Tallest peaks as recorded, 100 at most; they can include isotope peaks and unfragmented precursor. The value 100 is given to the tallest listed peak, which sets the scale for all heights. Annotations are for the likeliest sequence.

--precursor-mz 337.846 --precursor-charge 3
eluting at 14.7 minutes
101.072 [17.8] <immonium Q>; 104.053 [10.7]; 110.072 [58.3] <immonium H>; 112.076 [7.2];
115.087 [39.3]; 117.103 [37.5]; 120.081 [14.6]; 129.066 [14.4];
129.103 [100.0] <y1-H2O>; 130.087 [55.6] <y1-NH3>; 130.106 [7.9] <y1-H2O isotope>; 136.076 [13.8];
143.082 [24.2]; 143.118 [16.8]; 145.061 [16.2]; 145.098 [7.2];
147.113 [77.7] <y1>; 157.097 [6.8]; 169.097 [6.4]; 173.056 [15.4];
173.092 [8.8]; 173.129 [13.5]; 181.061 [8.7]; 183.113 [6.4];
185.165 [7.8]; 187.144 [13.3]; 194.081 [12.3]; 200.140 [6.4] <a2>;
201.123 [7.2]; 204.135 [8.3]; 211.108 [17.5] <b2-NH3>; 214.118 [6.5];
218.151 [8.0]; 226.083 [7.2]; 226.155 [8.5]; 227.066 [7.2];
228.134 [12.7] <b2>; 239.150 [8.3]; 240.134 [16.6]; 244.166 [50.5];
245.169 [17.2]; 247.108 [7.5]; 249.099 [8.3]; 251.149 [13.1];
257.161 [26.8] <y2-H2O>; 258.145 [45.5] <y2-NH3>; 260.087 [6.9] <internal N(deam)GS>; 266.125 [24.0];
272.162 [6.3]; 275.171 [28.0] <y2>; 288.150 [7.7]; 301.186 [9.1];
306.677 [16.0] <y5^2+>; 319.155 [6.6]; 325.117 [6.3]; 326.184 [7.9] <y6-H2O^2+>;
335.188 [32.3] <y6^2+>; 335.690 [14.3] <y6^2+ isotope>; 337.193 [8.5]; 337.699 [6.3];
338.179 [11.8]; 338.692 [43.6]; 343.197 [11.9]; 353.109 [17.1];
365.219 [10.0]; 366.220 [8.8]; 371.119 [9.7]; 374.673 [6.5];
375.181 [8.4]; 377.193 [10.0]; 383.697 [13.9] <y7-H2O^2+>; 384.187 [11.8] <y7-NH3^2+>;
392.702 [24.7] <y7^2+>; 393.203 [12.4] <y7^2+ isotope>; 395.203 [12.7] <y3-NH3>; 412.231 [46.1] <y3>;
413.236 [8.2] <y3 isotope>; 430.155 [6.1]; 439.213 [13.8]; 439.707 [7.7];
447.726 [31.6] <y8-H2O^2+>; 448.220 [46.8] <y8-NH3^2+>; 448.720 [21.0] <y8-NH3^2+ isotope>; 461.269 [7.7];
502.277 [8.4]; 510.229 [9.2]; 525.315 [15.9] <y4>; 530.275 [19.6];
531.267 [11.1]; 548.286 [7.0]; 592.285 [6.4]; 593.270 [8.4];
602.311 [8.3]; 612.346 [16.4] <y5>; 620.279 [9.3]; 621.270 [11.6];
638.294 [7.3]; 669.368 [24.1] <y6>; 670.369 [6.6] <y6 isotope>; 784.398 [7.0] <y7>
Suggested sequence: VQN(deam)GSLHQK - likely, 65%; VQN(deam)GSIHQK - unlikely, 35%
Measured neutral mass: 1010.516 Da

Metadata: Taxon: Homo sapiens. Experimental condition: material: colorectal tissue, microdissected cells (FFPE); clinical group: cancer. The protein sample was treated with trypsin for digestion. The fragments were produced by HCD.